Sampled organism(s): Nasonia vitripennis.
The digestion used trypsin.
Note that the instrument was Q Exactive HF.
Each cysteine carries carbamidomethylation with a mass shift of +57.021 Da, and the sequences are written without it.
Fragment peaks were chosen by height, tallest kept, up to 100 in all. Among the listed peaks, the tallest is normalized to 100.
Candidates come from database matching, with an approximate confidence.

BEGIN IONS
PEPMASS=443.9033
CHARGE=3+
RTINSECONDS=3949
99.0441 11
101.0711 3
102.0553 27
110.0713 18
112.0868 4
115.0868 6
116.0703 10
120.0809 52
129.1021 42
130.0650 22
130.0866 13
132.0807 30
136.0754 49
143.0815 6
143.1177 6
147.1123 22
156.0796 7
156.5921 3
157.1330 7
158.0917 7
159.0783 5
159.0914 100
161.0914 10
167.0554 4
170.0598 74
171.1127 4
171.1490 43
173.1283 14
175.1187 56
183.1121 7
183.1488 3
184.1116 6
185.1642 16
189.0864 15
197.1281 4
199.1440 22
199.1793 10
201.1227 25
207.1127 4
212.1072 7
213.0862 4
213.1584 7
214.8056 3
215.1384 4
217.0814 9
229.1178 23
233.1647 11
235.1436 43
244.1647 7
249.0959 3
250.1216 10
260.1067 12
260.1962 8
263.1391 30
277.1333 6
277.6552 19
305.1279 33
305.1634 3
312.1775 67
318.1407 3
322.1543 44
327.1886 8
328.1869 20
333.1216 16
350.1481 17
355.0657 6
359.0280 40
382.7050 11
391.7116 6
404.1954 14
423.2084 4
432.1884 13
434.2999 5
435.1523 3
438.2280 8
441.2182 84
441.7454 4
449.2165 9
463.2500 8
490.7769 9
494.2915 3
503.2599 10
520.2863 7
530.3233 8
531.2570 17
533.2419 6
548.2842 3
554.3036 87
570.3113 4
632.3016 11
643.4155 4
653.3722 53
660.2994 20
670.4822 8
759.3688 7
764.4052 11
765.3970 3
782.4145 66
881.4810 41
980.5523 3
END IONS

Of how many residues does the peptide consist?
Its length is 10 residues.

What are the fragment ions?
y1 175.1187, y2 312.1775, y2 2+ 156.5921, y3 441.2182, y4 554.3036, y4 2+ 277.6552, y5 653.3722, y5 2+ 327.1886, y6 782.4145, y6 2+ 391.7116, y7 881.4810, y8 980.5523, y8 2+ 490.7769, b2 350.1481, b3 449.2165, b4 548.2842, y1-NH3 158.0917, y3-H2O 423.2084, y3-H2O 2+ 212.1072, y6-H2O 764.4052, y6-H2O 2+ 382.7050, a2 322.1543, precursor-NH3 3+ 438.2280, int(VV-CO) 171.1490, int(VI-CO) 185.1642, int(VV) 199.1440, int(VE-CO) 201.1227, int(VI) 213.1584, int(VE) 229.1178, int(YV-CO) 235.1436, int(YV) 263.1391, int(VVE) 328.1869, imm(E) 102.0553, imm(H) 110.0713, imm(R-NH3) 112.0868, imm(Y) 136.0754, imm(W) 159.0914

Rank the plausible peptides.
- WYVVEVIEHR (very strong, 99%)

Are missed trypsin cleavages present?
Missed cleavages: none.

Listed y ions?
y1, y2, y3, y4, y5, y6, y7 and y8.

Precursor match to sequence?
We calculate m/z 443.9032, so the error is +0.3 ppm.